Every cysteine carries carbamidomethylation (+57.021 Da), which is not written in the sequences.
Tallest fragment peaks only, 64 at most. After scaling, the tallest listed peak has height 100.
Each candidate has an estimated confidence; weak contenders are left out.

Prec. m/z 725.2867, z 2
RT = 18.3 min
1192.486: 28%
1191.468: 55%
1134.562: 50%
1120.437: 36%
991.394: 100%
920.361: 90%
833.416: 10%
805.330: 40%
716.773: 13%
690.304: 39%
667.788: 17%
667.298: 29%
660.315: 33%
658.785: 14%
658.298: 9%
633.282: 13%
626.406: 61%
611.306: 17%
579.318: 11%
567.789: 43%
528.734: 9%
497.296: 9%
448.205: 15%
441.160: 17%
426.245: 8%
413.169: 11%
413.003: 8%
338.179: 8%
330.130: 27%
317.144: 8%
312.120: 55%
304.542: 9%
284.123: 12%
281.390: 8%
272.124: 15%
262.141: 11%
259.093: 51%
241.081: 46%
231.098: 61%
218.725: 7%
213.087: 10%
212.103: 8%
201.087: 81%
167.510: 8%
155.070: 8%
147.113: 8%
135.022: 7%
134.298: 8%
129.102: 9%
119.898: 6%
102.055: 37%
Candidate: EEAEADDGGQGEDK - 0.99
Chemical formula: C55H84N16O30
Precursor mass error: +3.4 ppm
Bonds covered: 10 of 13
Source protein: Midasin (MDN1, Q9NU22)
Position in protein: 4835-4848
Species: Homo sapiens
Measured neutral mass: 1448.559 Da
Residues whose order the peaks leave open: G9-Q10, G11-E12
Labelled peaks: 102.055 [a1], 129.102 [y1-H2O], 147.113 [y1], 201.087 [int. EA], 231.098 [a2], 241.081 [b2-H2O], 259.093 [b2], 262.141 [y2], 272.124 [int. AEA], 312.120 [b3-H2O], 330.130 [b3], 441.160 [b4-H2O], 448.205 [y4], 633.282 [y6], 690.304 [y7], 716.773 [parent-NH3 2+], 805.330 [y8], 920.361 [y9], 991.394 [y10], 1120.437 [y11], 1191.468 [y12]

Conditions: This sample is of Homo sapiens origin. Sample conditions: material: cell line; strain: TOV112DR. Protease used: trypsin. Fragmentation was carried out by HCD.